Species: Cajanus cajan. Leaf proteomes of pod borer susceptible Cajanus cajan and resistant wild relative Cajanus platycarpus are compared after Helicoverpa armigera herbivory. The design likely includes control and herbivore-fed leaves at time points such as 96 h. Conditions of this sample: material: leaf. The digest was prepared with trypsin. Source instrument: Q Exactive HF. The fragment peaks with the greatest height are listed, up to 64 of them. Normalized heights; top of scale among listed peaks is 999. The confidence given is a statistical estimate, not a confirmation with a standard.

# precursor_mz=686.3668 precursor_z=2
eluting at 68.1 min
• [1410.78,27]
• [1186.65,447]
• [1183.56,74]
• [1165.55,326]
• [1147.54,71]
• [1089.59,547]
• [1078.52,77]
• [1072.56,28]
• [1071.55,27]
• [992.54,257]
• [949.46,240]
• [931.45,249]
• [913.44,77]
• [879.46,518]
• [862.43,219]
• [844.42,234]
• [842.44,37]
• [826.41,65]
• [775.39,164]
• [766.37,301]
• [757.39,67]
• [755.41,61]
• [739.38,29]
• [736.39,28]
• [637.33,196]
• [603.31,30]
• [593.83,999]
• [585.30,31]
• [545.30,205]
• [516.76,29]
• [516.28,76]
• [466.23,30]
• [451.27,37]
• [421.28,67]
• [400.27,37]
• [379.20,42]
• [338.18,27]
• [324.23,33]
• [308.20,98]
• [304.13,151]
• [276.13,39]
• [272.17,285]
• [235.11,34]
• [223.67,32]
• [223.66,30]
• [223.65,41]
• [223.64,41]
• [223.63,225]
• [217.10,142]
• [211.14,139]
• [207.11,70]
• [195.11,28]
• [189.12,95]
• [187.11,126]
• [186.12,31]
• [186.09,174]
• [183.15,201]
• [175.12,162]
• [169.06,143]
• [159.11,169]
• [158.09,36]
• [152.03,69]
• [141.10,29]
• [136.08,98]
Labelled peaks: 175.12 y1+ | 338.18 y2+ | 451.27 y3+ | 637.33 y5+ | 766.37 y6+ | 879.46 y7+ | 992.54 y8+ | 1089.59 y9+ | 545.30 y9++ | 1186.65 y10+ | 593.83 y10++ | 186.09 b2+ | 862.43 y7-NH3+ | 1072.56 y9-NH3+ | 169.06 b2-NH3+ | 775.39 b8-NH3+ | 158.09 a2+ | 183.15 internal PI-CO | 195.11 internal PP | 211.14 internal PI | 308.20 internal PPI | 324.23 internal PII | 421.28 internal PPII | 136.08 immonium Y
Proposed peptide: GQPPIIEGELYR (confidence 99%)
Share of listed intensity explained: 59% | Backbone bonds with an ion: 9 of 11 | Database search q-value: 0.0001 | Protein: Nuclear migration protein nudC (KK1_009103, A0A151TS61) | Location: 180-191 | Protein's organism: Cajanus cajan | Measured neutral mass: 1370.719 Da